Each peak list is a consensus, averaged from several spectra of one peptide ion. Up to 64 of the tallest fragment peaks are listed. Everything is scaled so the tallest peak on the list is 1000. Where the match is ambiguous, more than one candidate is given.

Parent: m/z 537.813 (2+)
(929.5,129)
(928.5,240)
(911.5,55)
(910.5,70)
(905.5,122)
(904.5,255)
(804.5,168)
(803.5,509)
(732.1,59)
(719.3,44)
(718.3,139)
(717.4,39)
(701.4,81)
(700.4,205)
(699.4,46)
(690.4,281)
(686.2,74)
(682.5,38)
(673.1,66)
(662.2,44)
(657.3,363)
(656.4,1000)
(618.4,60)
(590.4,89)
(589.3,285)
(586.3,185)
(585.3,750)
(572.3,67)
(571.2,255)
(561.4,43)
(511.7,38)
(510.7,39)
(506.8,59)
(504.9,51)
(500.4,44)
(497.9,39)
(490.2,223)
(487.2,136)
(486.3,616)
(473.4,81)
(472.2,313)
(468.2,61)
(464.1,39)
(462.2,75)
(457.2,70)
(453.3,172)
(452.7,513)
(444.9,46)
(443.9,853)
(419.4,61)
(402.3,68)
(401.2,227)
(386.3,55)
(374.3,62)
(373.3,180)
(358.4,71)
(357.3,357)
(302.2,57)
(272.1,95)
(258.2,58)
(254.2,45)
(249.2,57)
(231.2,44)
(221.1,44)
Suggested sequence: GLTFAVEPIK (prob. 0.99)
Modifications: none
Elemental formula: C51H83N11O14
Calculated mass: 1073.6121 Da
Source protein: Uncharacterized protein YiiQ (yiiQ, P32160)
Protein positions: 178-187
Protein's organism: Escherichia coli
Stretches of unproven order: G1-L2, P8-I9
Assignments: 254.2 [b3-H2O] | 272.1 [b3] | 357.3 [y3] | 358.4 [y3 M+1] | 401.2 [b4-H2O] | 443.9 [y8-H2O++] | 452.7 [y8++] | 468.2 [y4-H2O] | 472.2 [b5-H2O] | 473.4 [b5-H2O M+1] | 486.3 [y4] | 487.2 [y4 M+1] | 490.2 [b5] | 585.3 [y5] | 586.3 [y5 M+1] | 589.3 [b6] | 590.4 [b6 M+1] | 656.4 [y6] | 657.3 [y6 M+1] | 690.4 [a7] | 700.4 [b7-H2O] | 701.4 [b7-H2O M+1] | 718.3 [b7] | 719.3 [b7 M+1] | 803.5 [y7] | 804.5 [y7 M+1] | 904.5 [y8] | 905.5 [y8 M+1] | 910.5 [b9-H2O] | 928.5 [b9] | 929.5 [b9 M+1]

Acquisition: Sample: Escherichia coli. Precursor fragmentation: CID. Fragments were measured at unit resolution, so match them within 0.5 m/z.